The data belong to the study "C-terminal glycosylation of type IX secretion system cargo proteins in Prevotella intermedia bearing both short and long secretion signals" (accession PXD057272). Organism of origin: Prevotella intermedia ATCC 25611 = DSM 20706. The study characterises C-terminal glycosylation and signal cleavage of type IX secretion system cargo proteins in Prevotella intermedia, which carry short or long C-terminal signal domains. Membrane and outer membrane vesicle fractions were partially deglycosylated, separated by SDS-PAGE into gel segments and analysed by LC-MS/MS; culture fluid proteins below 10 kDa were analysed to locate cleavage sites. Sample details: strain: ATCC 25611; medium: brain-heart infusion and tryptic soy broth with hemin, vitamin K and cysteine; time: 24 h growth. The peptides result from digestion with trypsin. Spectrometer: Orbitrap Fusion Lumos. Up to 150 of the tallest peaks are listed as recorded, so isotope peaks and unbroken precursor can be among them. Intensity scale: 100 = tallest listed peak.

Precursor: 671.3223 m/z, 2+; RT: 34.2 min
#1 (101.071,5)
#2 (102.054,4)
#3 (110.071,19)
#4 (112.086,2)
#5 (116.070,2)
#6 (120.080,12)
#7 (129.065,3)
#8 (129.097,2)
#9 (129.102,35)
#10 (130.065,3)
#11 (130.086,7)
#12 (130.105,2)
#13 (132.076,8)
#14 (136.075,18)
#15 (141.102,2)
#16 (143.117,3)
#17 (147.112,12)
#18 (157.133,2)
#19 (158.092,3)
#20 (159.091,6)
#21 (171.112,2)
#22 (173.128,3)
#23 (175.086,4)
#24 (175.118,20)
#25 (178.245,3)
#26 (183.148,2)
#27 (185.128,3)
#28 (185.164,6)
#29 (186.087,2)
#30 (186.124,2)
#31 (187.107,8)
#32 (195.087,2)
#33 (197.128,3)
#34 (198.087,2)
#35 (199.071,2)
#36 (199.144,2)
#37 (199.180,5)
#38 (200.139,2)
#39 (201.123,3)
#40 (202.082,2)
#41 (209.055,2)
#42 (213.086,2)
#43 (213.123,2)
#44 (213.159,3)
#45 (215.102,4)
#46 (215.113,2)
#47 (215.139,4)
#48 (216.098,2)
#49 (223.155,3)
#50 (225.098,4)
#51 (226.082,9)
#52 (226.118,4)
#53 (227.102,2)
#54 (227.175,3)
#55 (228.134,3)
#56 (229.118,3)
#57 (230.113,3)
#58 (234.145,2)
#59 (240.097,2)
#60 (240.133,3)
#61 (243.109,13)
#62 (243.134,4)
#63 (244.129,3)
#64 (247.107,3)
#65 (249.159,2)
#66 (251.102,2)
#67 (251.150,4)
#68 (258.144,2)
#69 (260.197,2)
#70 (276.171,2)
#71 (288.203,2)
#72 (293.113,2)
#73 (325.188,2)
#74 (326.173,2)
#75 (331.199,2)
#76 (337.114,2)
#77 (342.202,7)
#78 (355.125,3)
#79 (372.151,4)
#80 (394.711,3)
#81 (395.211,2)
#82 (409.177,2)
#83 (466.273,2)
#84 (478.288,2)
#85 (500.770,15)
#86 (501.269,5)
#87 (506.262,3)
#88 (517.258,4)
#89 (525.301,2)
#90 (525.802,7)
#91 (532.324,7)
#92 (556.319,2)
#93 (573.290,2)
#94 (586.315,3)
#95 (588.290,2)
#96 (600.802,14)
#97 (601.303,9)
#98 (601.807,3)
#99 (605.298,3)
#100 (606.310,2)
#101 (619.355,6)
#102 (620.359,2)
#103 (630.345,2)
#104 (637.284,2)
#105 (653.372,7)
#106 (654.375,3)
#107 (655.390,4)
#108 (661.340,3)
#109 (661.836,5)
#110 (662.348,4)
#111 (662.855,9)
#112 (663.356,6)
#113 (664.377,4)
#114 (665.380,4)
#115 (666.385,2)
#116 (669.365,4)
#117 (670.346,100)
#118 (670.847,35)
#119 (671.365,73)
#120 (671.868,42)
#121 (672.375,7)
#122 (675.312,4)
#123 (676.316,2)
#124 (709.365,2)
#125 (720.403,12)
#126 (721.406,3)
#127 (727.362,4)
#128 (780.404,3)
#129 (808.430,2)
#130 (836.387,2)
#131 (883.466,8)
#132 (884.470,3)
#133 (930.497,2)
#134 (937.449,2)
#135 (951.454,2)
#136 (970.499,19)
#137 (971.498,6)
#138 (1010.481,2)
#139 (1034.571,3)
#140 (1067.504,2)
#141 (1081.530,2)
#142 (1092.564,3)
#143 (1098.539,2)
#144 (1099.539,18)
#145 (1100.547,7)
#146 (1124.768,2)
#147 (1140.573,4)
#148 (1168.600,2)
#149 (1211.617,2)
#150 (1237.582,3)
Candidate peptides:
  NQESYTSPFIR: secure
Modified residues: none
Molecular formula: C59H88N16O20
Monoisotopic mass: 1340.6361 Da
Precursor error: -4.5 ppm
Explained intensity: 22%
Cleavages seen: 8 of 10
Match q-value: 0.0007
Neutral mass: 1340.630 Da
Residues whose order the peaks leave open: N1-Q2, P8-F9
Marked peaks:
175.118: y1
970.499: y8
1099.539: y9
136.075: immonium Y
243.109: b2
720.403: y6
120.080: immonium F
226.082: b2-NH3
883.466: y7
1100.547: y9 M+1
532.324: y4
619.355: y5
971.498: y8 M+1
101.071: immonium Q
102.054: immonium E
225.098: b2-H2O
372.151: b3
158.092: y1-NH3
355.125: b3-NH3
884.470: y7 M+1
721.406: y6 M+1
605.298: y10-H2O^2
1081.530: y9-H2O
112.086: immonium R-NH3
215.113: a2
620.359: y5 M+1
288.203: y2